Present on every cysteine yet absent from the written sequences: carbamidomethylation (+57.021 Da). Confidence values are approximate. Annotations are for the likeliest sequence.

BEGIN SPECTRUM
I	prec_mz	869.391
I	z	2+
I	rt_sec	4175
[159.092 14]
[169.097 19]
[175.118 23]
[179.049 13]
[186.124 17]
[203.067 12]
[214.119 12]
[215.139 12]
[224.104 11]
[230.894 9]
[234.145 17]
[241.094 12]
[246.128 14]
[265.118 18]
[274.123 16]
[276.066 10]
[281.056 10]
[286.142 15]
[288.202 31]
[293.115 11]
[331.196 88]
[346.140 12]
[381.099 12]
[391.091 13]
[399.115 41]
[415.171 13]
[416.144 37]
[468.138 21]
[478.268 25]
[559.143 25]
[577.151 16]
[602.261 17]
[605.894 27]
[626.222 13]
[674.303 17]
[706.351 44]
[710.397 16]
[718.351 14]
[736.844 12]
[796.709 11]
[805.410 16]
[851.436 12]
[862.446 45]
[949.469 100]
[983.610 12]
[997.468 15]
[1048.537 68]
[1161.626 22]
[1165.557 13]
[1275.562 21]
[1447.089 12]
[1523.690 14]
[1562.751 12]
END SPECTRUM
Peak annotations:
175.118 y1
288.202 y2
710.397 y6
997.468 y9
1275.562 y11
293.115 b2
346.140 b3-H2O
265.118 a2
Likeliest peptide: EYAVDYDGDGHIDLR, fairly high
Molecular formula: C75H108N20O28
Explained intensity: 13%
Cleavages seen: 6 of 14
Protein: Membrane-bound lytic murein transglycosylase B (mltB, Q1LQF8)
Taxon: Cupriavidus metallidurans
Neutral mass: 1736.767 Da
Order not shown by the fragments: E1-Y2, A3-V4, D5-Y6, D7-D9, G10-D13

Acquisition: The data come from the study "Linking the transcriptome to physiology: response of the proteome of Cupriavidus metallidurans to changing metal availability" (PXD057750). Derived from Cupriavidus metallidurans CH34. Conditions of this sample: medium: Tris-buffered mineral salt medium with sodium gluconate. The enzyme used for digestion was trypsin. Acquisition: HCD on Orbitrap Exploris 480.